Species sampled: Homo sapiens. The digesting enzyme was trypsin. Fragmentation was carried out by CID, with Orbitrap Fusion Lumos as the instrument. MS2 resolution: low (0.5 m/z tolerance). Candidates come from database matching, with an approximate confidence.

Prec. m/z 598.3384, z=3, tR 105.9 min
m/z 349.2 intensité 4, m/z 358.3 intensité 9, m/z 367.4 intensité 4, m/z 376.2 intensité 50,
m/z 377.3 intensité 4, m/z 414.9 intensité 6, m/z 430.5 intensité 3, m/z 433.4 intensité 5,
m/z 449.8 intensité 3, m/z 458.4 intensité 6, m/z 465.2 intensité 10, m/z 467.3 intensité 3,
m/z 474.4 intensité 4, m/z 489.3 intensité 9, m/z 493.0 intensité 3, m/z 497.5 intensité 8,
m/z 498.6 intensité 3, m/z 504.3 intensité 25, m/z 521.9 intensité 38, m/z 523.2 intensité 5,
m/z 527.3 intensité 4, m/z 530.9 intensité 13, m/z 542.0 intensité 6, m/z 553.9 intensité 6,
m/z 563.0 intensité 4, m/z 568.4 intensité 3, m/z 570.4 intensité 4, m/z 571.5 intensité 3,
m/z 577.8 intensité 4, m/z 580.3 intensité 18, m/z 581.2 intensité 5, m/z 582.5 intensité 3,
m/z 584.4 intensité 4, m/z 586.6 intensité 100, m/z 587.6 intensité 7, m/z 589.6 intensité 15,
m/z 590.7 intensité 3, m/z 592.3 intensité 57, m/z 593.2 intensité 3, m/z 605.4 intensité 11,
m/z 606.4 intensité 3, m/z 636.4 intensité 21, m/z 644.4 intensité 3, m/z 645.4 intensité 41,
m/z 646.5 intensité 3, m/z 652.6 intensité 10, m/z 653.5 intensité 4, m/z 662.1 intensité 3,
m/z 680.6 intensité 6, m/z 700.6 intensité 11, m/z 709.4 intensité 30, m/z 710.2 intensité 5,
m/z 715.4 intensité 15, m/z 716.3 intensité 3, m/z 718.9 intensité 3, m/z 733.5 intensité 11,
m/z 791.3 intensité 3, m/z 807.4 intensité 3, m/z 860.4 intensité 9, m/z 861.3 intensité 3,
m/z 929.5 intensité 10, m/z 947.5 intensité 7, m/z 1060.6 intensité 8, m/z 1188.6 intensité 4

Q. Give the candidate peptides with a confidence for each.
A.
#1 (+229.16)-WMALESLQTQK(+229.16) (0.99)

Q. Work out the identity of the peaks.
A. 358.3: y1-H2O | 376.2: y1 | 377.3: y1 13C | 465.2: b6-H2O^2 | 467.3: y6^2 | 474.4: b6^2 | 504.3: y2 | 521.9: b7-H2O^2 | 530.9: b7^2 | 592.3: parent-H2O^3 | 605.4: y3 | 606.4: y3 13C | 636.4: b9-H2O^2 | 645.4: b9^2 | 700.6: b10-H2O^2 | 709.4: b10^2 | 715.4: y4-H2O | 716.3: y4-H2O 13C | 733.5: y4 | 860.4: b5 | 861.3: b5 13C | 929.5: b6-H2O | 947.5: b6 | 1060.6: b7 | 1188.6: b8